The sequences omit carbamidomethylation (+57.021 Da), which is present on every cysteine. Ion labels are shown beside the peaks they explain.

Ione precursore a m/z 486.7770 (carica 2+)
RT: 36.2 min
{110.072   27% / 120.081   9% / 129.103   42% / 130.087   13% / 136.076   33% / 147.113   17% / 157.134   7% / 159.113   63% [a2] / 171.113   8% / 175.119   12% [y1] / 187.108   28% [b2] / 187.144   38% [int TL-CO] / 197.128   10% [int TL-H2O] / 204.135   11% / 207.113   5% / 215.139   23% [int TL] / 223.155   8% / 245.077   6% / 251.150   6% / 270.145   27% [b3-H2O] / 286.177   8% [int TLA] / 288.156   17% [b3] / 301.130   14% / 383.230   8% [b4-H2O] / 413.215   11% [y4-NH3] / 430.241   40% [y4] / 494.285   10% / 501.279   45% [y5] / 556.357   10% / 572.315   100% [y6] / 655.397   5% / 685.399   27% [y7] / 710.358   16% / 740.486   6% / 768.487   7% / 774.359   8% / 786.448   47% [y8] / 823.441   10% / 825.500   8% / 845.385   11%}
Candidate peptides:
* SVTLAAPTGR (99%)
Mods: none; Formula: C41H73N13O14; Calculated monoisotopic mass: 971.5400 Da; Precursor mass error: -0.6 ppm; Intensity explained: 63%; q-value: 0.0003; Residues whose order the peaks leave open: S1-V2, P7-G9

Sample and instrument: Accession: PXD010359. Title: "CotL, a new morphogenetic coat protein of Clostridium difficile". Taxon: Clostridioides difficile 630. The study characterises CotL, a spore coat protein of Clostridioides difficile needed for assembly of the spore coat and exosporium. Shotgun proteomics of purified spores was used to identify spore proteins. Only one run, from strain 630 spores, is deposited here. The peptides come from proteins digested with trypsin. Instrument: Q Exactive HF, HCD.